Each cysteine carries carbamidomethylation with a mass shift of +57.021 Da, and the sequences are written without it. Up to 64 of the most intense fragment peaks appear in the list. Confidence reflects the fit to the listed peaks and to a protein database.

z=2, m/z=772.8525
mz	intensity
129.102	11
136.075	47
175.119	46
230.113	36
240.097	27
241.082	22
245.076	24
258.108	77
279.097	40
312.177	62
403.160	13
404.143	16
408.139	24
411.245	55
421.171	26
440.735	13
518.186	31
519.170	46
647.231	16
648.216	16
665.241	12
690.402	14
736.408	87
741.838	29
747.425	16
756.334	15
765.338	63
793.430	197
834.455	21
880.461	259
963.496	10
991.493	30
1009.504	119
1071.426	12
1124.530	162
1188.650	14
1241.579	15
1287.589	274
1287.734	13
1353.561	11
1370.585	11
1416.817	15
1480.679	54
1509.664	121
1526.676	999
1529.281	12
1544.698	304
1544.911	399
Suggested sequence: QEYDESGPS(+27.99)IVHR - 85%
Modifications: formylation on S9; Molecular formula: C65H97N19O25; Theoretical neutral mass: 1543.6903 Da; Explained intensity: 53%; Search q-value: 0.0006; Measured neutral mass: 1543.690 Da; Residues whose order the peaks leave open: Q1-E2, P8-I10
Assigned peaks: 136.075 -> Imm-Y | 175.119 -> y1 | 230.113 -> a2 | 240.097 -> b2-18 | 241.082 -> b2-17 | 245.076 -> DE internal | 258.108 -> b2 | 279.097 -> YD internal | 312.177 -> y2 | 403.160 -> b3-18 | 404.143 -> b3-17 | 408.139 -> EYD internal | 411.245 -> y3 | 421.171 -> b3 | 440.735 -> y8^2 | 518.186 -> b4-18 | 519.170 -> b4-17 | 647.231 -> b5-18 | 648.216 -> b5-17 | 665.241 -> b5 | 736.408 -> y6 | 793.430 -> y7 | 880.461 -> y8 | 991.493 -> y9-18 | 1009.504 -> y9 | 1124.530 -> y10 | 1287.589 -> y11 | 1353.561 -> b12-17 | 1370.585 -> b12 | 1544.698 -> p

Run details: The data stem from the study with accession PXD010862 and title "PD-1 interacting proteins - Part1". This one is from Mus musculus. Experimental condition: material: CD4+ effector T cells; extract: Strep-Tactin affinity purification of PD-1 complexes. Proteins were proteolysed with trypsin. Measurements were performed with Orbitrap Fusion Lumos as the instrument. Fragment peaks have been charge-reduced to 1+ wherever their charge could be determined.